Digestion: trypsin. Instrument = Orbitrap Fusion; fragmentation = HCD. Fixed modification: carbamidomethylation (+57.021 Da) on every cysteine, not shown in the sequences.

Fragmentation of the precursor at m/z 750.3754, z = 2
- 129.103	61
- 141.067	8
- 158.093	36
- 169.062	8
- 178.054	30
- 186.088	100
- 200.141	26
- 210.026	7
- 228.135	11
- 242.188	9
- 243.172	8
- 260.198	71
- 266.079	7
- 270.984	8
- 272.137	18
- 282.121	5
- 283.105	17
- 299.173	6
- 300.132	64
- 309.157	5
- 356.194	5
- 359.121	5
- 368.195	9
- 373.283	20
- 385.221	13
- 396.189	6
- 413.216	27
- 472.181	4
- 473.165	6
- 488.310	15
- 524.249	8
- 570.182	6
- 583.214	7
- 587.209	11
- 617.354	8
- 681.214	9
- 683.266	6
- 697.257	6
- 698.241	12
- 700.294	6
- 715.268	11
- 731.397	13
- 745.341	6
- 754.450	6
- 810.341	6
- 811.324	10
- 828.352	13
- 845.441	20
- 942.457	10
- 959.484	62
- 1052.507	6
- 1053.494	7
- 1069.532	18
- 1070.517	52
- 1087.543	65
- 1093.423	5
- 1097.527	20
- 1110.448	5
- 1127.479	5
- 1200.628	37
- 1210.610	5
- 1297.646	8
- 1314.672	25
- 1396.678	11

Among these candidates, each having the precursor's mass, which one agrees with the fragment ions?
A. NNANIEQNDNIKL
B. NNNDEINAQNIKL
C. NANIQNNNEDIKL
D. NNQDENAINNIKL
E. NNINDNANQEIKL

C fits best.

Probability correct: 0.99
Annotated peaks: 186.088 -> b2, 260.198 -> y2, 1087.543 -> y9, 300.132 -> b3, 959.484 -> y8, 1070.517 -> y9-NH3, 1200.628 -> y10, 158.093 -> a2, 413.216 -> b4, 200.141 -> internal NI-CO, 1314.672 -> y11, 373.283 -> y3, 845.441 -> y7, 1069.532 -> y9-H2O, 272.137 -> a3, 283.105 -> b3-NH3, 488.310 -> y4, 385.221 -> a4, 731.397 -> y6, 228.135 -> internal NI, 942.457 -> y8-NH3, 242.188 -> y2-H2O, 243.172 -> y2-NH3, 169.062 -> b2-NH3, 617.354 -> y5, 524.249 -> b5-NH3, 1297.646 -> y11-NH3, 396.189 -> b4-NH3, 299.173 -> internal ANI, 473.165 -> internal NNED, 359.121 -> internal NED, 356.194 -> internal NIQ, 282.121 -> b3-H2O, 1127.479 -> b10, 1110.448 -> b10-NH3, 472.181 -> internal NNNE